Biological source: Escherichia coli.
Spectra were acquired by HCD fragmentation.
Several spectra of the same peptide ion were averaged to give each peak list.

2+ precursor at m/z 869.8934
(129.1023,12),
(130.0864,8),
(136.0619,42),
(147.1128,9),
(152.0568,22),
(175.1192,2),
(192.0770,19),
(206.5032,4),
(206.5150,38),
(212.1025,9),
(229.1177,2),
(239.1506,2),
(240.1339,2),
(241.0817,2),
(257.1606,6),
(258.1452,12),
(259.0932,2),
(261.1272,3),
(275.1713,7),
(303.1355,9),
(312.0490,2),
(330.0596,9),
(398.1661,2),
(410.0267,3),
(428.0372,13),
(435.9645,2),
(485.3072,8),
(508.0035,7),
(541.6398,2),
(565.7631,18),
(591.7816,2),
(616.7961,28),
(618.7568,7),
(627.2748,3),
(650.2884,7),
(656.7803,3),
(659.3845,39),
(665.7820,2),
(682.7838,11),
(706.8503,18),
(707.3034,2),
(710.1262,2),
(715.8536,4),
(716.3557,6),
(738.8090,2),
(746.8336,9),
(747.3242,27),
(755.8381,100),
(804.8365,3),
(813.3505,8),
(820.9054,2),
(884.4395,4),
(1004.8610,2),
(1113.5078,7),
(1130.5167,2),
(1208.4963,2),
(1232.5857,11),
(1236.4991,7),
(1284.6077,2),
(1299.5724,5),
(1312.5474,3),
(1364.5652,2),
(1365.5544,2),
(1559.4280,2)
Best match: IDPNGENDRY[Phospho]PLQK
Confidence in the match: 0.99
PTMs: phosphorylation on Y10 | Calculated mass: 1737.7723 Da | Intensity explained: 39% | Protein match: NADH-quinone oxidoreductase subunit B (nuoB, P0AFC7) | Organism: Escherichia coli | Order taken from the database: P3-N4, G5-E6, N7-D8, R9-Y10, P11-L12
Ions assigned: y12++ (755.8381), y12-NH3++ (747.3242), y2-NH3+ (258.1452), y1-H2O+ (129.1023), y12-H2O++ (746.8336), y1+ (147.1128), y13++ (813.3505), y1-NH3+ (130.0864), y4+ (485.3072), y10++ (650.2884), y2+ (275.1713), y8+ (1113.5078), y2-H2O+ (257.1606), y10+ (1299.5724), y6+ (884.4395), y13-NH3++ (804.8365), int PNGE (398.1661), b2+ (229.1177), precursor-H3PO4++ (820.9054)